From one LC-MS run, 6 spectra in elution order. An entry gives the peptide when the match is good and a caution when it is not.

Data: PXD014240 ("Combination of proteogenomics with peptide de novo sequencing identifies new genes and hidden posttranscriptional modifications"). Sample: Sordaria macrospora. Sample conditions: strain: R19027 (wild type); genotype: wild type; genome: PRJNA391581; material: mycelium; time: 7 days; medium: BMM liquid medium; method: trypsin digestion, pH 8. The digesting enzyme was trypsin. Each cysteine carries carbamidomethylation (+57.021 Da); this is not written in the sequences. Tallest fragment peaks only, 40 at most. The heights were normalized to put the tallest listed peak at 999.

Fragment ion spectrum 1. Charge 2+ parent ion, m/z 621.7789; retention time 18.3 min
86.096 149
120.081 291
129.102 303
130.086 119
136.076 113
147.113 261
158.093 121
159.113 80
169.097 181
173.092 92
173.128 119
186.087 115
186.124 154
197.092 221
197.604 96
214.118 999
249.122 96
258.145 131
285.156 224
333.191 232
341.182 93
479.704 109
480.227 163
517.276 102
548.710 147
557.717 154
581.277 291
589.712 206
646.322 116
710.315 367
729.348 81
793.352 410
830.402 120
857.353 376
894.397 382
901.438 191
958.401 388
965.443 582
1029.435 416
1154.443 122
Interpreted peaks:
  147.113 y_1+ +K
  333.191 y_2+ +W
  480.227 y_3+ +M(+15.99)
  581.277 y_4+ +T
  710.315 y_5+ +E
  857.353 y_6+ +M(+15.99)
  958.401 y_7+ +T
  479.704 y_7++
  1029.435 y_8+ +A
  214.118 b_2+ +VN
  285.156 b_3+ +A
  129.102 y_1-H2O+
  130.086 y_1-NH3+
  517.276 y_4-CH4SO+
  646.322 y_5-CH4SO+
  793.352 y_6-CH4SO+
  894.397 y_7-CH4SO+
  965.443 y_8-CH4SO+
  197.092 b_2-NH3+
  186.124 a_2+
  158.093 int NA-CO
  173.092 int AT
  186.087 int NA
Top hit: VNATM(+15.99)ETM(+15.99)WK, 99%
Chemical formula: C52H83N13O18S2; Bond coverage: 8 of 9; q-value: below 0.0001; Species: Sordaria macrospora; Neutral mass: 1241.543 Da

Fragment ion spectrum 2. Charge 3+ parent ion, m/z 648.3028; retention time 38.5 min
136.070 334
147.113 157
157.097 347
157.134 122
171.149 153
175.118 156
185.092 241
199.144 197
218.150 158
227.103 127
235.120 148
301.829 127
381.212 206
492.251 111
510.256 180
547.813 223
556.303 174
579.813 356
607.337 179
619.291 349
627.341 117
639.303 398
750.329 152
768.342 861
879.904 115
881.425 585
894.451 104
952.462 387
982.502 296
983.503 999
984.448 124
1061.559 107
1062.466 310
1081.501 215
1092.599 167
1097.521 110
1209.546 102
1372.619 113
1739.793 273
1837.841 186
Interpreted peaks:
  147.113 y_1+ +K
  218.150 y_2+ +A
  381.212 y_3+ +Y
  510.256 y_4+ +E
  639.303 y_5+ +E
  768.342 y_6+ +E
  881.425 y_7+ +I
  952.462 y_8+ +A
  1081.501 y_9+ +E
  1209.546 y_10+ +Q
  1372.619 y_11+ +Y
  879.904 y_14++ +EEK
  619.291 y_15+++ +P
  185.092 b_2+ +SP
  1062.466 b_9+
  492.251 y_4-H2O+
  750.329 y_6-H2O+
  1837.841 y_15-H2O+
  157.097 a_2+
  227.103 int PE
Top hit: SPEEKYQEAIEEEYAK, 99%
Chemical formula: C85H127N19O33; Bond coverage: 13 of 15; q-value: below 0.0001; Species: Sordaria macrospora; Neutral mass: 1941.887 Da

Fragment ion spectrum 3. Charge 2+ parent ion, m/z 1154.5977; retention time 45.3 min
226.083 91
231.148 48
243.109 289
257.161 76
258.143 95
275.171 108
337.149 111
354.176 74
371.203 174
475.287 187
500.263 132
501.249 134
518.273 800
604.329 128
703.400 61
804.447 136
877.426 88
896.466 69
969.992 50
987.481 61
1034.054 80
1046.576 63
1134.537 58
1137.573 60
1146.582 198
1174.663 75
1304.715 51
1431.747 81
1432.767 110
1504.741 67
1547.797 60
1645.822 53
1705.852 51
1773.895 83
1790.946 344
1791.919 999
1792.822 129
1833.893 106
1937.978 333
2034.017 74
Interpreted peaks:
  275.171 y_2+ +QK
  475.287 y_4+ +SI
  604.329 y_5+ +E
  703.400 y_6+ +V
  804.447 y_7+ +T
  1046.576 y_9+ +EI
  1174.663 y_10+ +K
  1937.978 y_16+
  243.109 b_2+ +NQ
  371.203 b_3+ +K
  518.273 b_4+ +F
  877.426 b_7+ +PFD
  1504.741 b_12+
  1833.893 b_15+ +TVE
  2034.017 b_17+ +SI
  257.161 y_2-H2O+
  258.143 y_2-NH3+
  1773.895 y_15-NH3+
  226.083 b_2-NH3+
  354.176 b_3-NH3+
  500.263 b_4-H2O+
  501.249 b_4-NH3+
  987.481 b_8-H2O+
Top hit: NQKFPFDQEKEITVESIQK, 99%
Chemical formula: C103H162N26O34; Bond coverage: 11 of 18; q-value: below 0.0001; Species: Sordaria macrospora; Neutral mass: 2307.181 Da

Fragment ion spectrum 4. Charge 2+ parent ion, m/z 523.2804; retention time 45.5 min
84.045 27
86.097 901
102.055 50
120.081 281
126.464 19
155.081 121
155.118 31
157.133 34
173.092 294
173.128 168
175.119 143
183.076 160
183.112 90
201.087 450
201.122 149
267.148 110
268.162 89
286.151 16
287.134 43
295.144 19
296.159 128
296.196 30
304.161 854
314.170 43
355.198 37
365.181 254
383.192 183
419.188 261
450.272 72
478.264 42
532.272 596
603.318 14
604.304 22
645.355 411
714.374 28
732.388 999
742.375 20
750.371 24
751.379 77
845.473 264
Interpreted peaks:
  175.119 y_1+ +R
  304.161 y_2+ +E
  419.188 y_3+ +D
  532.272 y_4+ +L
  645.355 y_5+ +L
  732.388 y_6+ +S
  845.473 y_7+ +L
  201.087 b_2+ +EA
  314.170 b_3+ +L
  286.151 y_2-H2O+
  287.134 y_2-NH3+
  714.374 y_6-H2O+
  183.076 b_2-H2O+
  296.159 b_3-H2O+
  383.192 b_4-H2O+
  102.055 a_1+
  173.092 a_2+
  173.128 int LS-CO
  183.112 int LS-H2O
  201.122 int LS
  84.045 imm E-H2O
  86.097 imm L/I
Top hit: EALSLLDER, 99%
Chemical formula: C44H76N12O17; Bond coverage: 7 of 8; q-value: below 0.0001; Species: Sordaria macrospora; Neutral mass: 1044.546 Da

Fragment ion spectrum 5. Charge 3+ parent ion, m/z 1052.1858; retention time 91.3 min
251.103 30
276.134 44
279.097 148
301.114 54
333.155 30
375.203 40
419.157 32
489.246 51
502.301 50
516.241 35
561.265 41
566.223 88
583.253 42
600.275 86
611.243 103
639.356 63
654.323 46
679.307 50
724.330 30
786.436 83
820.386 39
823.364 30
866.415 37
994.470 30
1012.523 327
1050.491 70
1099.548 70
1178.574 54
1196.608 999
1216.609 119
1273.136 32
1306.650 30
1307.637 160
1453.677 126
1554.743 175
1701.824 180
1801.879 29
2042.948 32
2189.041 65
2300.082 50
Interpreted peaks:
  502.301 y_4+
  639.356 y_5+ +H
  786.436 y_6+ +F
  1012.523 y_8+ +PE
  1099.548 y_9+ +S
  1196.608 y_10+ +P
  1554.743 y_13+ +TEQ
  279.097 b_2+ +YD
  611.243 b_5+ +ANF
  724.330 b_6+ +L
  1701.824 b_14+
  1306.650 y_11-H2O+
  1307.637 y_11-NH3+
  654.323 y_11-NH3++
  2300.082 y_19-H2O+
  820.386 b_7-NH3+
  251.103 a_2+
  583.253 a_5+
  276.134 int QF
  301.114 int DAN
  333.155 int ANF
  375.203 int NFL
  489.246 int FQNV
Top hit: YDANFLLQFQNVFTEQPSPEFHQQVK, 90%
Chemical formula: C146H208N36O43; Bond coverage: 11 of 25; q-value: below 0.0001; Species: Sordaria macrospora; Neutral mass: 3153.536 Da

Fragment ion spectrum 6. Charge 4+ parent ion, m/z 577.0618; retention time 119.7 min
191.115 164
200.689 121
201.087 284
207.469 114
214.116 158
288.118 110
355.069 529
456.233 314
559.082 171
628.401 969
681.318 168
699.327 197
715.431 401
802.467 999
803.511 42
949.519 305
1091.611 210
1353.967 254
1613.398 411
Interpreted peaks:
  628.401 y_6+
  715.431 y_7+ +S
  802.467 y_8+ +S
  949.519 y_9+ +F
  1091.611 y_11+ +AA
  699.327 b_8-H2O+
  201.087 int AE
  214.116 int AAA
  288.118 int AES
Top hit: GTAESLSAIEAIAAAFSSPSALLK, 60%
Neutral mass: 2304.218 Da